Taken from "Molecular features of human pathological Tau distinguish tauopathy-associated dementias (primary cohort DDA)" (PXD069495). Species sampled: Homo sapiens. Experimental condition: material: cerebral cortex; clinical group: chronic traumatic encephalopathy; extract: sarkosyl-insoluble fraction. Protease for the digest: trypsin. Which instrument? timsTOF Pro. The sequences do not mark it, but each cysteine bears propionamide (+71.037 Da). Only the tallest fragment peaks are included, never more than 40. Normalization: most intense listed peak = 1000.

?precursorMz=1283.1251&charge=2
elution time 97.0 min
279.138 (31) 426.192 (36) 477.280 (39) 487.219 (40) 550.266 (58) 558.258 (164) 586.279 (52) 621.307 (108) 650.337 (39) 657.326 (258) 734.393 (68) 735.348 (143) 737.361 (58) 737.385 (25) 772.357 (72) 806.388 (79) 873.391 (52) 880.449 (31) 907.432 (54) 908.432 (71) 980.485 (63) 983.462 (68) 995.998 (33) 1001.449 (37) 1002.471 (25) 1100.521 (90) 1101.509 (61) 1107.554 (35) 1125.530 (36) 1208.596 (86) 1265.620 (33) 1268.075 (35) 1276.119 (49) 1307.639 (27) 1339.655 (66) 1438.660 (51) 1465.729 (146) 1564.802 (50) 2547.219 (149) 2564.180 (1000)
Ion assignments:
y6: 621.307
y8: 735.348
y9: 806.388
y10: 907.432
y12: 1107.554
y13: 1208.596
y14: 1307.639
y16: 1465.729
y17: 1564.802
b4: 487.219
b5: 558.258
b6: 657.326
b7: 772.357
b8: 873.391
b9: 1001.449
b10: 1100.521
y21-NH3++: 995.998
b9-H2O: 983.462
b13-H2O: 1339.655
Best candidate: [Gln->pyro-Glu]-QDLFAVDTQVGTVTSLTAGGSGGSWK (99%)
Modifications: cyclisation to pyroglutamate on the N-terminus; Chemical formula: C112H173N29O40; Share of listed intensity explained: 44%; Backbone bonds with an ion: 14 of 25; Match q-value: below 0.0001; Organism: Homo sapiens; Neutral mass: 2564.236 Da